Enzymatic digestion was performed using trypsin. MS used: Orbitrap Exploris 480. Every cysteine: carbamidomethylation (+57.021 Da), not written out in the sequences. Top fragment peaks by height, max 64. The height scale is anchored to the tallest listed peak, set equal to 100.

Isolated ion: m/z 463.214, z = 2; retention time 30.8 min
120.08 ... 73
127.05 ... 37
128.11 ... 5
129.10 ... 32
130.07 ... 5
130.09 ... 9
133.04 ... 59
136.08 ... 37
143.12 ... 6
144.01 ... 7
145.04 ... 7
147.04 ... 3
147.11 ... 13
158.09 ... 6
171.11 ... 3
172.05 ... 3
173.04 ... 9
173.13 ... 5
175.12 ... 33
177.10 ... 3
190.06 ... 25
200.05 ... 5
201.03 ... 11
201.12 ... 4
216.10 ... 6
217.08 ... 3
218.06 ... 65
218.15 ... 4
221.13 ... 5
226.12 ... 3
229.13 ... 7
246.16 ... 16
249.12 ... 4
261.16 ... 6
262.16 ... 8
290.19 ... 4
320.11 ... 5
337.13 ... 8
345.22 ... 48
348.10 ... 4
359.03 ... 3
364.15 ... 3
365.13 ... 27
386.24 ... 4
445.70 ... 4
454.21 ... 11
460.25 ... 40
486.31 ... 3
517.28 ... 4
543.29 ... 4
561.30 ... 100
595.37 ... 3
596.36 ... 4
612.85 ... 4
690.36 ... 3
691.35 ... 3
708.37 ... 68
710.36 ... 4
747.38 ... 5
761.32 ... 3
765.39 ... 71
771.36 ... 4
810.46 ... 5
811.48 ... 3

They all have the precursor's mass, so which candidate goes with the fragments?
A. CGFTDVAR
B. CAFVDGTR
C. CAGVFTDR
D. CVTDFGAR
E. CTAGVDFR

Choose A, CGFTDVAR. For the b and y ions, the match counts are 9 for A, 2 for B, 2 for C, 3 for D and 2 for E.

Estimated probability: 99%
What each peak is:
- y1, 175.12
- y2, 246.16
- y3, 345.22
- y4, 460.25
- y5, 561.30
- y6, 708.37
- y7, 765.39
- b2, 218.06
- b3, 365.13
- y1-NH3, 158.09
- y2-NH3, 229.13
- y5-H2O, 543.29
- y6-H2O, 690.36
- y7-H2O, 747.38
- b2-H2O, 200.05
- a1, 133.04
- a2, 190.06
- a3, 337.13
- precursor-H2O++, 454.21
- internal VA-CO, 143.12
- internal VA, 171.11
- internal TD, 217.08
- internal FT-CO, 221.13
- internal FT, 249.12
- internal FTD, 364.15
- immonium F, 120.08